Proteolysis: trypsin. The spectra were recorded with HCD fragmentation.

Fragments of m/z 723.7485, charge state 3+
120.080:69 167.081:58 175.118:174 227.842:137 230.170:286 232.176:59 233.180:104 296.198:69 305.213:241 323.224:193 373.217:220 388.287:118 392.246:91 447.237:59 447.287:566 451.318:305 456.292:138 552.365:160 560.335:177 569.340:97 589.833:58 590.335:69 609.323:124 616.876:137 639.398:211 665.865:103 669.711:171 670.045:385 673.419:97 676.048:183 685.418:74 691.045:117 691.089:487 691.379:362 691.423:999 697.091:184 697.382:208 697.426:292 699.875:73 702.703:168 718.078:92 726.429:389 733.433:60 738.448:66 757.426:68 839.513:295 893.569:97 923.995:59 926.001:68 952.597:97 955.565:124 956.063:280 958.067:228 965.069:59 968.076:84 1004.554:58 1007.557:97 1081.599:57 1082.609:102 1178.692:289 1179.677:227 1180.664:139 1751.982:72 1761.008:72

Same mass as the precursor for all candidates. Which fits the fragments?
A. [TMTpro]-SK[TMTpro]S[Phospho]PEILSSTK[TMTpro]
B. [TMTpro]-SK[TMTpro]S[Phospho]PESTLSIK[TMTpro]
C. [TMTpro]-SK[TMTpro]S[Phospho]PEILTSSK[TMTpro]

Answer: A, [TMTpro]-SK[TMTpro]S[Phospho]PEILSSTK[TMTpro]. The matched b and y ions number 10 for A, 5 for B and 8 for C.

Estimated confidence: 0.99
Annotation: 305.213 [intact tag] | 392.246 [b1] | 447.287 [b3-H3PO4^2] | 451.318 [y1] | 552.365 [y2] | 560.335 [b5-H3PO4^2] | 609.323 [b5^2] | 616.876 [b6-H3PO4^2] | 639.398 [y3] | 665.865 [b6^2] | 673.419 [b7-H3PO4^2] | 691.089 [p-H3PO4^3] | 691.423 [p-H3PO4^3+i] | 718.078 [p-NH3^3] | 726.429 [y4] | 839.513 [y5] | 893.569 [b3-H3PO4] | 952.597 [y6] | 1178.692 [y8]